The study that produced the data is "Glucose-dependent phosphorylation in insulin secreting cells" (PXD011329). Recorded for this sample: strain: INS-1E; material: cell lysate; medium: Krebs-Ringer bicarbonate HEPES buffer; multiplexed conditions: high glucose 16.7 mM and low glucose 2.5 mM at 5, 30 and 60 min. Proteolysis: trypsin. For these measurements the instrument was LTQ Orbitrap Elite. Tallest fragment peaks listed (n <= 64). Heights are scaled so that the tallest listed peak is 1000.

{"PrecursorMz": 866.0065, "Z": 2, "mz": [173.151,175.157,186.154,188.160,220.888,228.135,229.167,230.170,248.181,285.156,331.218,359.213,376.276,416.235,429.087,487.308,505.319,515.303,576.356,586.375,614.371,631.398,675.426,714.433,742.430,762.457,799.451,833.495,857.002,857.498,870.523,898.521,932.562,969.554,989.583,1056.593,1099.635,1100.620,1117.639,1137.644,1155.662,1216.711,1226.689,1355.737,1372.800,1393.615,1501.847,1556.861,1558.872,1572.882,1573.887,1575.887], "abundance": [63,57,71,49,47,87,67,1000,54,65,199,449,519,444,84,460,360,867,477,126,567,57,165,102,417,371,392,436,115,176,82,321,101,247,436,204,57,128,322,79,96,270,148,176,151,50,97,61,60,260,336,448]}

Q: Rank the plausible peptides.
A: [TMT6plex]-EGVVQGVASVAEK[TMT6plex] (99%)

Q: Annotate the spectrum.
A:
  228.135 internal-VQ
  230.170 tag ion
  285.156 internal-VQG
  331.218 a1
  359.213 b1
  376.276 y1
  416.235 b2
  487.308 a3
  505.319 y2
  515.303 b3
  576.356 y3
  586.375 a4
  614.371 b4
  675.426 y4
  714.433 a5
  742.430 b5
  762.457 y5
  799.451 b6
  833.495 y6
  857.002 parent-18^2
  857.498 parent-17^2
  870.523 a7
  898.521 b7
  932.562 y7
  969.554 b8
  989.583 y8
  1056.593 b9
  1099.635 y9-18
  1100.620 y9-17
  1117.639 y9
  1137.644 b10-18
  1155.662 b10
  1216.711 y10
  1226.689 b11
  1355.737 b12
  1372.800 y12

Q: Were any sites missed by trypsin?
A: Zero missed sites.

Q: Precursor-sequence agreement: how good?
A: The error is +0.3 ppm relative to the theoretical m/z of 866.0063.